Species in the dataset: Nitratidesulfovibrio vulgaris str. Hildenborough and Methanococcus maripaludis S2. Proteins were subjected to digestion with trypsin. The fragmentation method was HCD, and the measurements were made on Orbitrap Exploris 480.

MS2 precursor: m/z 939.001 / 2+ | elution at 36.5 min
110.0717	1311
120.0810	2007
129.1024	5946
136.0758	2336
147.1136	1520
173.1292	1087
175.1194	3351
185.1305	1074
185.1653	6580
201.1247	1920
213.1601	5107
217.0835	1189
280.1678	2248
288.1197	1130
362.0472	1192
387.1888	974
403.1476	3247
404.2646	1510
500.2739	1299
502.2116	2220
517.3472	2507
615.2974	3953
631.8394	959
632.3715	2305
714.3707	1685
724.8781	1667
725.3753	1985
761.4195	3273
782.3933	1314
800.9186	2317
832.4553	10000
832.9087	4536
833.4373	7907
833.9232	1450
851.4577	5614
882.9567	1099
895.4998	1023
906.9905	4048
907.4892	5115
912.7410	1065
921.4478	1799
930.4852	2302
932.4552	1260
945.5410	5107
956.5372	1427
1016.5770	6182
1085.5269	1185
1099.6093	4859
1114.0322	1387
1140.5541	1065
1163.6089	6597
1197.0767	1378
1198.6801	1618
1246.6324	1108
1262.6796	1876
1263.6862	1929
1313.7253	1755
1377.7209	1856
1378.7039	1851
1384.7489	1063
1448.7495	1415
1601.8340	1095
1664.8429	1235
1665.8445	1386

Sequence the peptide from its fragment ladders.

The 2+ precursor at m/z 939.001 corresponds to a neutral mass of 1875.987 Da.

y ions, from the C-terminus, starting at water plus a proton (19.018):
y1 175.1194: +156.1016 = R
y3 404.2646: +229.1452 = a gap that fits K + T (order open)
y4 517.3472: +113.0826 = L/I
y5 632.3715: +115.0243 = D
y6 761.4195: +129.0480 = E
y7 832.4553: +71.0358 = A
y8 945.5410: +113.0857 = L/I
y9 1016.5770: +71.0360 = A
y10 1163.6089: +147.0319 = M(+15.99)
y11 1262.6796: +99.0707 = V
y12 1377.7209: +115.0413 = D
y13 1448.7495: +71.0286 = A
y15 1664.8429: +216.0934 = a gap that fits C + L/I, or D + T, or E + S (order open)
Step from the last y ion to MH+: 212.15 = a gap that fits L/I + V (order open)

We read the b series from the N-terminus, starting from a proton (1.007):
b2 213.1601: +212.1528 = a gap that fits L/I + V (order open)
b? 500.2739: +287.1138 = a gap that fits T + W (order open)
b? 615.2974: +115.0235 = D
b? 714.3707: +99.0733 = V
b? 932.4552: +218.0845 = a gap that fits A + M(+15.99), or M + S (order open)

Sequence with mass gaps: <212.1528><216.0934>ADVM[+15.9949]ALAEDL<229.1452>R. Any L could be I.

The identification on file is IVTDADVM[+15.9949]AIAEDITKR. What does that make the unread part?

The gap of 212.1528 is IV, calculated 212.152.
The gap of 216.0934 is TD, calculated 216.075.
The gap of 229.1452 is TK, calculated 229.143.
Whole peptide: calculated 1875.961 Da, measured 1875.987.

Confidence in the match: 90%
Assigned peaks: y1 175.12 | y3 404.26 | y4 517.35 | y5 632.37 | y6 761.42 | y7 832.46 | y8 945.54 | y9 1016.58 | y10 1163.61 | y11 1262.68 | y11^2 631.84 | y12 1377.72 | y13 1448.75 | y13^2 724.88 | y14^2 782.39 | y15 1664.84 | y15^2 832.91 | b2 213.16 | b5 500.27 | b6 615.30 | b7 714.37 | b9 932.46 | y10-CH4SO 1099.61 | y11-CH4SO 1198.68 | y13-CH4SO 1384.75 | y15-CH4SO^2 800.92 | a2 185.17 | parent-CH4SO^2 906.99 | parent-NH3^2 930.49 | int(VT-CO) 173.13 | int(AI) 185.13 | int(VT) 201.12 | int(TD) 217.08 | int(TDA) 288.12 | int(VTDA) 387.19 | int(TDAD) 403.15 | y13^2+i 725.38 | parent-CH4SO^2+i 907.49 | y11+i 1263.69 | y15+i 1665.84